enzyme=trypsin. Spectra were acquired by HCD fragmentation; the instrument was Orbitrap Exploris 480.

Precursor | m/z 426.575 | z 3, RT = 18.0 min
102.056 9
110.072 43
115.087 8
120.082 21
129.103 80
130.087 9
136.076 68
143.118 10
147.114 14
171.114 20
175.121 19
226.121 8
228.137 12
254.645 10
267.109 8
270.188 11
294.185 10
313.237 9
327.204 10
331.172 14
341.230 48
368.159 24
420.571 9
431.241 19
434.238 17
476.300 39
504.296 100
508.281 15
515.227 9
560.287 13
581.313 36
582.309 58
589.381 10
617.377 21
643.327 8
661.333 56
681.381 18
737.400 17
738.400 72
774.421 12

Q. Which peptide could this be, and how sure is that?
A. RIAYLTEHFK - 99%

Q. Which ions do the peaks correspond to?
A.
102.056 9 imm(E)
110.072 43 imm(H)
115.087 8 ?
120.082 21 imm(F)
129.103 80 y1-H2O
130.087 9 y1-NH3
136.076 68 imm(Y)
143.118 10 ?
147.114 14 y1
171.114 20 ?
175.121 19 ?
226.121 8 ?
228.137 12 ?
254.645 10 ?
267.109 8 int EH
270.188 11 b2
294.185 10 y2
313.237 9 a3
327.204 10 ?
331.172 14 y5(2+)
341.230 48 b3
368.159 24 int TEH
420.571 9 p-H2O(3+)
431.241 19 y3
434.238 17 ?
476.300 39 a4
504.296 100 b4
508.281 15 ?
515.227 9 int TEHF
560.287 13 y4
581.313 36 ?
582.309 58 ?
589.381 10 a5
617.377 21 b5
643.327 8 y5-H2O
661.333 56 y5
681.381 18 ?
737.400 17 ?
738.400 72 ?
774.421 12 y6

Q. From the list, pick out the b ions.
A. b2, b3, b4 and b5.

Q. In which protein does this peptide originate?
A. Small ribosomal subunit protein uS15 (rpsO, A0A8S0VY29), residues 34 to 43.

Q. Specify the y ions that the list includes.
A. y1, y2, y3, y4, y5 and y6.